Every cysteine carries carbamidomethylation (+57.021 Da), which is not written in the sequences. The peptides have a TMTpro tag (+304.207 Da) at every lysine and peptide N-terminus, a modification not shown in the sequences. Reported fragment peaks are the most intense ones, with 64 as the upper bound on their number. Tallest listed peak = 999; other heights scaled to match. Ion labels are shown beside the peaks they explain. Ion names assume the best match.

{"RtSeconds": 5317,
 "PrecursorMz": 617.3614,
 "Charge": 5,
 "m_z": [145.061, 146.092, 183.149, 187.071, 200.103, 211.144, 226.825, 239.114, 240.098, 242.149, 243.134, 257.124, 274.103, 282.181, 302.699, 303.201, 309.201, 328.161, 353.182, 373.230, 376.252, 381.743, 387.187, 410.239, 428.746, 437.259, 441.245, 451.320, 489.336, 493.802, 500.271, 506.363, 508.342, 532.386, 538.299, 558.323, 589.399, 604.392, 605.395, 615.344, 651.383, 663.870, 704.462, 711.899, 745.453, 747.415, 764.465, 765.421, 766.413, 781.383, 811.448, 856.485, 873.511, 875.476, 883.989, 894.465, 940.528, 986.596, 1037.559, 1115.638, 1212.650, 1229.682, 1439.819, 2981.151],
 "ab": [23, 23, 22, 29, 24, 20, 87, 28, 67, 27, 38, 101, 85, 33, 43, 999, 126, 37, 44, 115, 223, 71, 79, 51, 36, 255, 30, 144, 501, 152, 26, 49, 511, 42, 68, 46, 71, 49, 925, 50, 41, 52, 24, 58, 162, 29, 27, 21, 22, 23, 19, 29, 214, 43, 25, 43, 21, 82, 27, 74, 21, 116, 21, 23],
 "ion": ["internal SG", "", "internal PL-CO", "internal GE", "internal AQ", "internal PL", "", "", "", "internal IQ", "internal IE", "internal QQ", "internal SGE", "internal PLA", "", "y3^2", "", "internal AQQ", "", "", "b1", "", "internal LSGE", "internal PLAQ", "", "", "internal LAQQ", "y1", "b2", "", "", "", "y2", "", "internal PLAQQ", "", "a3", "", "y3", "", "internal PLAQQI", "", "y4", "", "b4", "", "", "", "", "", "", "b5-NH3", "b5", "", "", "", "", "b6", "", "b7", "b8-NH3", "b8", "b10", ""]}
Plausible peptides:
* AIQQQIENPLAQQILSGELVPGK 99%
Chemical formula: C125[13C]14H234N32[15N]4O41
Precursor mass error: +0.7 ppm
Explained intensity: 73%
Measured neutral mass: 3081.771 Da
Residues whose order the peaks leave open: P9-L10, A11-L19

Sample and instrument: Protease: trypsin. Spectra were acquired on Orbitrap Fusion Lumos.